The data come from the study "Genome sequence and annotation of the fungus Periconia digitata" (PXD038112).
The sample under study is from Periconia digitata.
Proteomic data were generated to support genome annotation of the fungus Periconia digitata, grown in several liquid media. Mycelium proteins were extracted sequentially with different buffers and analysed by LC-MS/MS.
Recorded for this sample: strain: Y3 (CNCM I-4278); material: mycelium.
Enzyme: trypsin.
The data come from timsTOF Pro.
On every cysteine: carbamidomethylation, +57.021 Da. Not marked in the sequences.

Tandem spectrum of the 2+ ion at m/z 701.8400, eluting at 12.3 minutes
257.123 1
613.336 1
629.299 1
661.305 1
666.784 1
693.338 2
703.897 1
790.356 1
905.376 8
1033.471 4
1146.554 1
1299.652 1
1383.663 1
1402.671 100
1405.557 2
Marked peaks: y5 at 661.305, y6 at 790.356, y7 at 905.376, y8 at 1033.471, y9 at 1146.554, b3 at 257.123, b6 at 613.336, y10-NH3^2 at 629.299, parent-NH3^2 at 693.338, parent at 1402.671
Assignment: AGQLKDEIDEER (confidence 90%)
Theoretical neutral mass: 1401.6736 Da
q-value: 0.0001
Protein: SGF29 C-terminal domain-containing protein (PDIGIT_LOCUS5716, A0A9W4UAK1)
Residues whose order the peaks leave open: A1-Q3, I8-R12